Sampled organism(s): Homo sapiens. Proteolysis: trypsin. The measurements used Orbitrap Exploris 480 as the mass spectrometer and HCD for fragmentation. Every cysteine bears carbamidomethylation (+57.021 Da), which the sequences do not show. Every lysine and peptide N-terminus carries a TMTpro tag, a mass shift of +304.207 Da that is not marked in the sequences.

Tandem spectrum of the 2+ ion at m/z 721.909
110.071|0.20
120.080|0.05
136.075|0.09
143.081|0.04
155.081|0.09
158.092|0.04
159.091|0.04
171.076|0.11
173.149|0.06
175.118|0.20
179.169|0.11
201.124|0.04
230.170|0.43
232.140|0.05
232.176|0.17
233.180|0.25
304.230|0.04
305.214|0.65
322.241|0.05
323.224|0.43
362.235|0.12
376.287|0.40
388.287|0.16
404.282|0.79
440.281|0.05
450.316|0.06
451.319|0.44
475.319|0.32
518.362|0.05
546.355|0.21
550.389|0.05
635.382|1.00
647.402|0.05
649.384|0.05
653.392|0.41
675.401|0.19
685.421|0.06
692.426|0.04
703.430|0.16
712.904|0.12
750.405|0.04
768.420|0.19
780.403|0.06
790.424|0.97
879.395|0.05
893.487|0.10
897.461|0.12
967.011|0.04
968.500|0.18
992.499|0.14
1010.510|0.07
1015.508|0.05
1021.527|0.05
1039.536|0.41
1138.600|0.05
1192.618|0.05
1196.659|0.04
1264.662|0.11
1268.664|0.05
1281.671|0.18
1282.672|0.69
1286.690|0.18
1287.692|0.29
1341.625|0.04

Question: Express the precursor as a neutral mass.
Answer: Neutral mass: 1441.803 Da; formula: (m/z − 1.00728) × 2.

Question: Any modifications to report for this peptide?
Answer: Yes, the peptide carries oxidation on W6.

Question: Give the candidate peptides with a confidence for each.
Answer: VAAEDW[+15.9949]K
Match confidence: high

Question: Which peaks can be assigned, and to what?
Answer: 143.081 = int(AA) | 159.091 = W immonium | 305.214 = intact tag | 376.287 = a1 | 404.282 = b1 | 451.319 = y1 | 475.319 = b2 | 518.362 = a3 | 546.355 = b3 | 635.382 = y2-18 | 647.402 = a4 | 653.392 = y2 | 675.401 = b4 | 712.904 = prec-18^2 | 750.405 = y3-18 | 768.420 = y3 | 790.424 = b5 | 897.461 = y4 | 968.500 = y5 | 992.499 = b6 | 1021.527 = y6-18 | 1039.536 = y6

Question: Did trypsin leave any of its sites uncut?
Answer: None.

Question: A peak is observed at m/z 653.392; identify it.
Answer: m/z 653.392 represents y2, namely the last 2 residues (WK), charge 1+.

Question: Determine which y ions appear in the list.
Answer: y1, y2, y3, y4, y5 and y6.

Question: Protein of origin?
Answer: Immunoglobulin alpha-2 heavy chain (P0DOX2), residues 402 to 408; number of other genes with the same peptide: 2.